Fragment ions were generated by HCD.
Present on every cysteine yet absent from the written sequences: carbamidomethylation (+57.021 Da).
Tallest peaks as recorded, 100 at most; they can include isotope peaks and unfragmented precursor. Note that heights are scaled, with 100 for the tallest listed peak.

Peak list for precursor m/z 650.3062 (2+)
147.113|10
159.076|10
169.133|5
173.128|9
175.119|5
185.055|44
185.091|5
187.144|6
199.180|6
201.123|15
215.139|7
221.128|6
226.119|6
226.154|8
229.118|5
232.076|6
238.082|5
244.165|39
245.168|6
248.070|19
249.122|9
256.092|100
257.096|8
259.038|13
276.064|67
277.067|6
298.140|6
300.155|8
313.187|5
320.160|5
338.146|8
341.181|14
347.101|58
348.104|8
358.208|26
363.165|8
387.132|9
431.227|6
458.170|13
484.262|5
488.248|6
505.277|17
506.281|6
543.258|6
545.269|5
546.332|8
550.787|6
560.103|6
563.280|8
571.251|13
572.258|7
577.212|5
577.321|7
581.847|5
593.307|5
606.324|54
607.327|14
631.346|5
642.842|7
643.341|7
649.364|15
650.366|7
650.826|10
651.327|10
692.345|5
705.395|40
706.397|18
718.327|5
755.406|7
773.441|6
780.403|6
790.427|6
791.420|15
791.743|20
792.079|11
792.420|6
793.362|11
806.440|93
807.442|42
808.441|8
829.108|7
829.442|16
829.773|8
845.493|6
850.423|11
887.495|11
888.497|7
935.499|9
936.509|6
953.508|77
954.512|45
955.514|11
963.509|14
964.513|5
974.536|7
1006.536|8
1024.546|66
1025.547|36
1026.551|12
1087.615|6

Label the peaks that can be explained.
147.113 [y1+] | 173.128 [internal TV-CO] | 201.123 [internal TV] | 221.128 [internal FT-CO] | 226.154 [y2-H2O+] | 232.076 [internal CA] | 244.165 [y2+] | 245.168 [y2+ M+1] | 248.070 [a2+] | 249.122 [internal FT] | 276.064 [b2+] | 277.067 [b2+ M+1] | 320.160 [internal AFT] | 341.181 [y3-NH3+] | 347.101 [b3+] | 348.104 [b3+ M+1] | 358.208 [y3+] | 363.165 [internal TFN] | 488.248 [y4-NH3+] | 505.277 [y4+] | 506.281 [y4+ M+1] | 577.212 [b5-H2O+] | 606.324 [y5+] | 607.327 [y5+ M+1] | 705.395 [y6+] | 706.397 [y6+ M+1] | 806.440 [y7+] | 807.442 [y7+ M+1] | 808.441 [y7+ M+2] | 935.499 [y8-H2O+] | 936.509 [y8-H2O+ M+1] | 953.508 [y8+] | 954.512 [y8+ M+1] | 955.514 [y8+ M+2] | 1006.536 [y9-H2O+] | 1024.546 [y9+] | 1025.547 [y9+ M+1] | 1026.551 [y9+ M+2]

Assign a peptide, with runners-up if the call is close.
DCAFTVTFNPK
P(correct): 99%

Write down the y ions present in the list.
y1, y2, y3, y4, y5, y6, y7, y8 and y9.

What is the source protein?
Methionine aminopeptidase 2 (METAP2, P50579), residues 262 to 272.

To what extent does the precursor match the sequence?
The m/z calculates to 650.3055, so the error is +1.0 ppm.

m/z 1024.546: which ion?
m/z: 1024.546 | Ion: y9+ | Description: the last 9 residues (AFTVTFNPK), charge 1+